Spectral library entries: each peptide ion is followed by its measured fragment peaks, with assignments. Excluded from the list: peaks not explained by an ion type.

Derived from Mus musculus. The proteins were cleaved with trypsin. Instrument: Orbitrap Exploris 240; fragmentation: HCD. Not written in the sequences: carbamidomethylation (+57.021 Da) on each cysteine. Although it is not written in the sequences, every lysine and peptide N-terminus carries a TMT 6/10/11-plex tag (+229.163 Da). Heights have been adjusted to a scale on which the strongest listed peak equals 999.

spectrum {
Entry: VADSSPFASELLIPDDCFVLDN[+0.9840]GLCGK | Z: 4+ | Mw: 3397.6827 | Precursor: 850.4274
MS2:
689.366[999] b5
230.170[789] whole tag
593.327[770] y3
433.297[707] y2
878.458[567] y6
763.433[543] y5
376.275[531] y1
1106.568[500] y8
993.487[498] y7
671.355[487] b5-H2O
1004.524[449] b8
328.114[439] internal PDD
635.212[418] internal PDDCF
120.081[417] Imm-F
933.485[366] b7
1220.599[354] b10
488.144[285] internal PDDC
734.281[261] internal PDDCFV
706.410[227] y4
515.303[178] b3
1333.681[166] b11
1205.639[153] y9
1446.763[151] b12
217.081[135] internal SE
1073.548[133] b9-H2O
}
Chance of being right: 99%